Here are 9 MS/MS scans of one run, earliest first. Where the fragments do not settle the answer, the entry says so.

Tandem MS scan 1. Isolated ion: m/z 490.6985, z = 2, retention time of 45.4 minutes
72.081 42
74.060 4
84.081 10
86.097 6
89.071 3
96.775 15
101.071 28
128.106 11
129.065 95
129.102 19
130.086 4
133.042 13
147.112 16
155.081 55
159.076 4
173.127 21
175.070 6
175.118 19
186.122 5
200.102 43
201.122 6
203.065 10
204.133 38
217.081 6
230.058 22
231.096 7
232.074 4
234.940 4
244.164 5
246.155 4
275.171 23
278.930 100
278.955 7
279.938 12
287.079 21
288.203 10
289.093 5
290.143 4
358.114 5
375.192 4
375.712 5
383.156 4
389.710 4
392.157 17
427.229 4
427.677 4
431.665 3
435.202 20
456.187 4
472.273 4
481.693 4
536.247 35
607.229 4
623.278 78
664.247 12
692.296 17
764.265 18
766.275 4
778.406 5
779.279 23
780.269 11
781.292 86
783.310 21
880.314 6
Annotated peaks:
imm. V	72.081
imm. T	74.060
a2	173.127
y1	175.118
b2	201.122
y2	290.143
y8-H2O++	431.665
prec-NH3++	481.693
y5	607.229
y6	664.247
y7	779.279
y8	880.314
Potential peptides: {"VTDGSDDDR isolated at M+1": "80%"}

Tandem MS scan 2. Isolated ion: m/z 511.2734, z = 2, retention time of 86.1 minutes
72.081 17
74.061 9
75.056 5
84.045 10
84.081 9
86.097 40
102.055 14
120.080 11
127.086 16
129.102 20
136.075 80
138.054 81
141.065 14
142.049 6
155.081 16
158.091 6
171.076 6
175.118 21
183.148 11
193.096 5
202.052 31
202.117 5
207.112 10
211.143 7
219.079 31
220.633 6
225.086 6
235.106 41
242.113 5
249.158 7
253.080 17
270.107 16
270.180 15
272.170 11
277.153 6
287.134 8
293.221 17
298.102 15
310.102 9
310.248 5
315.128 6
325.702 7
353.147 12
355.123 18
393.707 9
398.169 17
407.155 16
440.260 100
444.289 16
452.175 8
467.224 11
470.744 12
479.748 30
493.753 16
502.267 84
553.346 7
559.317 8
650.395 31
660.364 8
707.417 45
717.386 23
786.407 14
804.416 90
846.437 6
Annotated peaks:
imm. Q-NH3	84.045
imm. L/I	86.097
y1-NH3	158.091
y1	175.118
y4++	220.633
y2	272.170
a2	287.134
b2-NH3	298.102
b2	315.128
y6++	325.702
b3-NH3	355.123
y4	440.260
b4-NH3	452.175
prec-H2O++	502.267
y5	553.346
y6	650.395
y7	707.417
Potential peptides: {"QE[Carbamidomethyl]GPLPAPR": "65%", "[Carbamidomethyl]-QEGPLPAPR": "10%"}
Localization is not certain.

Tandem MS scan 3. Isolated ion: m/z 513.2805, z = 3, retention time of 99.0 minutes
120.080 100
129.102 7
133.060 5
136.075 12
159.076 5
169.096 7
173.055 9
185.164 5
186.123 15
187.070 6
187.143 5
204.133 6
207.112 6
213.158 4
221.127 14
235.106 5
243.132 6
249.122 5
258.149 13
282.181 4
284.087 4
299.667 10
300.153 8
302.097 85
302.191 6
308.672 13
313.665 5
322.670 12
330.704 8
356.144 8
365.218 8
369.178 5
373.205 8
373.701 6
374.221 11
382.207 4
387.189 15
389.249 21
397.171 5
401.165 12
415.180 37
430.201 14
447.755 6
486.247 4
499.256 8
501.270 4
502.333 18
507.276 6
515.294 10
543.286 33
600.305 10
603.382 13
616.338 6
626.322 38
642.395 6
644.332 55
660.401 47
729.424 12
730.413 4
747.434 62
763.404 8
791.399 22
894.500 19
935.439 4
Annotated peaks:
imm. F	120.080
y1-H2O	129.102
GT internal	159.076
y2-H2O	186.123
y2	204.133
FS-CO internal	207.112
TF-CO internal	221.127
FS internal	235.106
TF internal	249.122
y5++	302.191
b6-H2O++	313.665
b6++	322.670
y6++	330.704
y7-H2O++	365.218
y7++	374.221
y3	389.249
b4	430.201
y8++	447.755
y4	502.333
prec-H2O+++	507.276
a5	515.294
b5	543.286
y5	603.382
a6	616.338
b6-H2O	626.322
y6-H2O	642.395
b6	644.332
y6	660.401
y7-H2O	729.424
y7-NH3	730.413
y7	747.434
a7	763.404
b7	791.399
y8	894.500
Potential peptides: {"GRDTITFSGTLK[Carbamidomethyl]GK": "70%"}

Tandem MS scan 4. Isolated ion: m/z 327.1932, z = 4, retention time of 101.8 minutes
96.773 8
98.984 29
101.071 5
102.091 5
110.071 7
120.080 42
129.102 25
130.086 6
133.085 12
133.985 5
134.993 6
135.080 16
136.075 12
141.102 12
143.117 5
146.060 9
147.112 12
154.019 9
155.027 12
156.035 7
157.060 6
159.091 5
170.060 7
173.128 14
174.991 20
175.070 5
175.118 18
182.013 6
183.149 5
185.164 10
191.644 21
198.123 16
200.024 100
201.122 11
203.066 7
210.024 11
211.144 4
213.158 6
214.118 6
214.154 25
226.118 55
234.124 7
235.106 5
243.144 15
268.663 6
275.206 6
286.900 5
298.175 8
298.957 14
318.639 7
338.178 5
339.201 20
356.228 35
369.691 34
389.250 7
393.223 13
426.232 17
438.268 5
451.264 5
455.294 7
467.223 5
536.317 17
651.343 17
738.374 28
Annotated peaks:
imm. F	120.080
y1-H2O	129.102
y1-NH3	130.086
y1	147.112
b2-NH3	226.118
b2	243.144
y4++	268.663
y2	275.206
b3-NH3	339.201
b3	356.228
y6++	369.691
y3	389.250
y7++	426.232
b4-NH3	438.268
b4	455.294
y4	536.317
y5	651.343
y6	738.374
Potential peptides: {"[Carbamidomethyl]-GKLVLSDFNKK": "40%", "GK[Carbamidomethyl]LVLSDFNKK": "35%"}
Localization is not certain.

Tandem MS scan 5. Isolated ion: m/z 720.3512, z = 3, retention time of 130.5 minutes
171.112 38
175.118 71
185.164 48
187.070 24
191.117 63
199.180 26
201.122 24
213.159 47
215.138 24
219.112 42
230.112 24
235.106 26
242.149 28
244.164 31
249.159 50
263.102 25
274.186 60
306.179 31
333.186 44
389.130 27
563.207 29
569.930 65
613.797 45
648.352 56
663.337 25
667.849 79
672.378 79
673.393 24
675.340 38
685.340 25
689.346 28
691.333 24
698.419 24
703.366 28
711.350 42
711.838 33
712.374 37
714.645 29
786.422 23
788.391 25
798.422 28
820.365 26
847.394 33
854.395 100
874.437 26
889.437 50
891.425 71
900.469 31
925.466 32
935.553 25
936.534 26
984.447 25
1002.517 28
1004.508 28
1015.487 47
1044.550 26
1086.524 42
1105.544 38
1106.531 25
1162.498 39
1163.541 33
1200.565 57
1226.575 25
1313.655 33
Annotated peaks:
y1	175.118
a2	235.106
b2	263.102
y3	333.186
b5	563.207
y5	672.378
y6	786.422
y7	900.469
b18-NH3++	984.447
y8	1015.487
y9	1086.524
y10	1200.565
y11	1313.655
Potential peptides: {"FDDNAAVIINADNNPK[Glutaryl]GTR": "90%"}
Chemical formula: C91H143N27O34
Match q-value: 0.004

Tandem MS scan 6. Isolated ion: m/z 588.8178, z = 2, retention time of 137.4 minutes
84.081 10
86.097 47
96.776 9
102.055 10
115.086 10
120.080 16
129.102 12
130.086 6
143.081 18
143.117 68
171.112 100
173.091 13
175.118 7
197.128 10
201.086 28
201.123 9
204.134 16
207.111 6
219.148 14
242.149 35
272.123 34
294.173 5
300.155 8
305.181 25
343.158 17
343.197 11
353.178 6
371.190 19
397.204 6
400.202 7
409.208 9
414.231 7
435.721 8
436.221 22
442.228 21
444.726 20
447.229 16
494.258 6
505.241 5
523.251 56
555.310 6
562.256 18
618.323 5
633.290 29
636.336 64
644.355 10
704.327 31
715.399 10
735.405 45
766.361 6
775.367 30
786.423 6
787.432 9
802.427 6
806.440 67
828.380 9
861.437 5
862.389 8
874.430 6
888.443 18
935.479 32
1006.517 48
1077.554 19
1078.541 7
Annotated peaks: none
Potential peptides: unknown

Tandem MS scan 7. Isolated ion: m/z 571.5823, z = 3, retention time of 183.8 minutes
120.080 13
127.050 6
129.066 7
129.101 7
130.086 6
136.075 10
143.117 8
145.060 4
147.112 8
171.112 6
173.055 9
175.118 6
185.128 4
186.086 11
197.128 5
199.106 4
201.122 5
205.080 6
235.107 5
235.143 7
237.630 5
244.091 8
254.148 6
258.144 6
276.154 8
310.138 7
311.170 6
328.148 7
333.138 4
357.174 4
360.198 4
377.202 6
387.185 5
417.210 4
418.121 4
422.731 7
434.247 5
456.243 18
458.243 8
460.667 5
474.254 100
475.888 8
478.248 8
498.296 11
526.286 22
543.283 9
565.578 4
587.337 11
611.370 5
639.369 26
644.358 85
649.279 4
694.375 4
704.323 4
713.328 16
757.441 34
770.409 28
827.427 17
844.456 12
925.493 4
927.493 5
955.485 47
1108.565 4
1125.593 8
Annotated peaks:
imm. F	120.080
y1-H2O	129.101
y1-NH3	130.086
a2	145.060
y1	147.112
b2	173.055
y4-NH3++	201.122
y13+++	475.888
prec-H2O+++	565.578
y6	694.375
y13-H2O++	704.323
y13++	713.328
Potential peptides: {"GDDPDAPELAFEASLK with a calcium ion in place of two protons (+37.947 Da); the site is not settled": "35%"}

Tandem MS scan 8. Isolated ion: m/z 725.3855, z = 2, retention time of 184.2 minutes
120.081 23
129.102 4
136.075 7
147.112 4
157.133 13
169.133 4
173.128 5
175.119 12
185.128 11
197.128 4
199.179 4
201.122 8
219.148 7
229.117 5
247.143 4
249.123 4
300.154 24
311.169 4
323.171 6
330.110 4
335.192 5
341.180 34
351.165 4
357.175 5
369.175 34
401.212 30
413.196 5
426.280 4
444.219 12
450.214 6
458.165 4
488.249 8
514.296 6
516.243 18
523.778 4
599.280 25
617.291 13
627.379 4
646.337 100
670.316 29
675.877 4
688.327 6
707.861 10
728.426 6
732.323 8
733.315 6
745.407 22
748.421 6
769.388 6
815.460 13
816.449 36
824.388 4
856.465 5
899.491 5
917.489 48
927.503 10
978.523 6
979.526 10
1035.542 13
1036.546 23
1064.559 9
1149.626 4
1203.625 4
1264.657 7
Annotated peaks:
imm. F	120.081
y1-H2O	129.102
y1	147.112
VP-CO internal	169.133
SL-CO internal	173.128
VP internal	197.128
SL internal	201.122
FT internal	249.123
y3	335.192
b4-NH3	369.175
y4	450.214
b5-NH3	516.243
y10-H2O++	523.778
b6-NH3	617.291
y6	646.337
b7-NH3	688.327
y7	745.407
y8	816.449
y9	917.489
y10	1064.559
Potential peptides: {"QGSLFTAVPVDTSK": "99%"}
Chemical formula: C64H104N16O22
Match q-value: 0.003

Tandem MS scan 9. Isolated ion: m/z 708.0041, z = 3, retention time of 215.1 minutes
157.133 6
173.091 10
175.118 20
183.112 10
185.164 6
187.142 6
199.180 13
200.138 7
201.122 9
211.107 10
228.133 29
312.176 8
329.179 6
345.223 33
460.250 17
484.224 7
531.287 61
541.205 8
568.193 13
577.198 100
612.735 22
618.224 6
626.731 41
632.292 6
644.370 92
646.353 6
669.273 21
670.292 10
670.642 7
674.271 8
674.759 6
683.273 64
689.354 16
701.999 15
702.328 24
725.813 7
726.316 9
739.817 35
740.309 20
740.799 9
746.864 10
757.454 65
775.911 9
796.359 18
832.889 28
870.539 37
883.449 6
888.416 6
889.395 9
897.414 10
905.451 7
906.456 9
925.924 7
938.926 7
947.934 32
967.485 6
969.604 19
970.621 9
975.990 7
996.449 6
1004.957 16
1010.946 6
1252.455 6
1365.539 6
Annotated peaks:
y1	175.118
a2	200.138
b2-NH3	211.107
b2	228.133
b3	329.179
y3	345.223
y4	460.250
y5	531.287
y18+++	632.292
y6	644.370
y13++	689.354
prec-H2O+++	701.999
prec-NH3+++	702.328
y14++	746.864
y7	757.454
y16++	832.889
y8	870.539
y17++	897.414
y18-H2O++	938.926
y18++	947.934
y9	969.604
y19-NH3++	996.449
y19++	1004.957
b12	1252.455
b13	1365.539
Potential peptides: {"LNTEGDDSPADVLILADVAR, carrying a calcium ion in place of two protons (+37.947 Da) at an undetermined site": "90%"}

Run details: Recorded for this sample: organism: Synechococcus; treatment: cyanophage infection. Digestion was done with trypsin. MS2 spectra: HCD, acquired on Q Exactive.